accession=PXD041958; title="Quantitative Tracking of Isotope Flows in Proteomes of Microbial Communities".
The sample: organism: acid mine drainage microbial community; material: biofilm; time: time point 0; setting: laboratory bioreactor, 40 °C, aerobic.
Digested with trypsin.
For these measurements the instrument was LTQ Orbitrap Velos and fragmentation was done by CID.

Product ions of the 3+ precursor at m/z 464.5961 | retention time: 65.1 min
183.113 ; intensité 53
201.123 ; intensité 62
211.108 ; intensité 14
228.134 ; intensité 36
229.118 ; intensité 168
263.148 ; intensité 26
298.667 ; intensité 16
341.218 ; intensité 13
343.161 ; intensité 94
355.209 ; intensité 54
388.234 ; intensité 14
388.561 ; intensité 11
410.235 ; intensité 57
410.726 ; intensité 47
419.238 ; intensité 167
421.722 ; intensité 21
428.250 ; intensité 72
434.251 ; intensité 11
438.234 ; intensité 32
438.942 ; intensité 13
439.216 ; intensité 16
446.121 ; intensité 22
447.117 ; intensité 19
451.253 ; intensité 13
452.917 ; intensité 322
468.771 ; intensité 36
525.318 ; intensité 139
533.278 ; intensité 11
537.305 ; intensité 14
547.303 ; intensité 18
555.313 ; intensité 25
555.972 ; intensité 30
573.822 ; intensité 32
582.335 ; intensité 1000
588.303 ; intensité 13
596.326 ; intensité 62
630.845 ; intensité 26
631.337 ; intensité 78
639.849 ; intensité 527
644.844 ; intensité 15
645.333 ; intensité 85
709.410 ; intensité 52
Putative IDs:
- IDNLVQIAHNVR [99%]
Mods: none | Monoisotopic mass: 1390.7681 Da | Error: -1.2 ppm | Share of listed intensity explained: 78% | Bonds covered: 9 of 11 | Observed mass: 1390.766 Da | Residues the ladder does not order: N10-R12
Annotated peaks: a2+ (201.123), b2-H2O+ (211.108), internal NL (228.134), b2+ (229.118), y4++ (263.148), y5++ (298.667), internal LVQ (341.218), b3+ (343.161), y6++ (355.209), y3+ (388.234), y10+++ (388.561), y7-NH3++ (410.726), y7++ (419.238), b4-H2O+ (438.234), b4-NH3+ (439.216), y8++ (468.771), y9++ (525.318), b5-H2O+ (537.305), b5+ (555.313), y10-NH3++ (573.822), y10++ (582.335), y5+ (596.326), y11-H2O++ (630.845), y11-NH3++ (631.337), y11++ (639.849), y6+ (709.410)